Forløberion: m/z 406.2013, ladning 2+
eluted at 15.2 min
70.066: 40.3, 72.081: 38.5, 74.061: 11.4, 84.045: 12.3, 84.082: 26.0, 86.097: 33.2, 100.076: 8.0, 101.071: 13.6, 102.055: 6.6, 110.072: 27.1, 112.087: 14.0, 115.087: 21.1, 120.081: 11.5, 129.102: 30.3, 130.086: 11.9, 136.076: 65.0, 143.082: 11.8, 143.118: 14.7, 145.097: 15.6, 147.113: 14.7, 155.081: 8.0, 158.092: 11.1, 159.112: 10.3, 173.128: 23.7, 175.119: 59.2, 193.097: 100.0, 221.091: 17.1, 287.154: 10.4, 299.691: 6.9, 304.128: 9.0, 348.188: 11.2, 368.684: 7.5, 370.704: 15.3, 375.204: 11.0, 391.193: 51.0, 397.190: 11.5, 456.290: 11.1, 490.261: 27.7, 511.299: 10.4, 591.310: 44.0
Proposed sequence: GYTVSER
Posterior probability: 99%
Chemical formula: C34H54N10O13
Theoretical neutral mass: 810.3872 Da
Share of listed intensity explained: 56%
Bonds covered: 4 of 6
Neutral mass: 810.388 Da
Assigned peaks:
72.081: imm V
74.061: imm T
84.045: imm E-H2O
102.055: imm E
112.087: imm R-NH3
136.076: imm Y
158.092: y1-NH3
175.119: y1
193.097: a2
221.091: b2
287.154: y5-H2O^2
304.128: b3-H2O
368.684: y6-H2O^2
391.193: y3
397.190: precursor-H2O^2
490.261: y4
591.310: y5

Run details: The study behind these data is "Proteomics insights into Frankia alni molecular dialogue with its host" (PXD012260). Organism(s): Frankia alni ACN14a. Sample details: strain: ACN14a. Digestion was done with trypsin. The measurements were made on Q Exactive.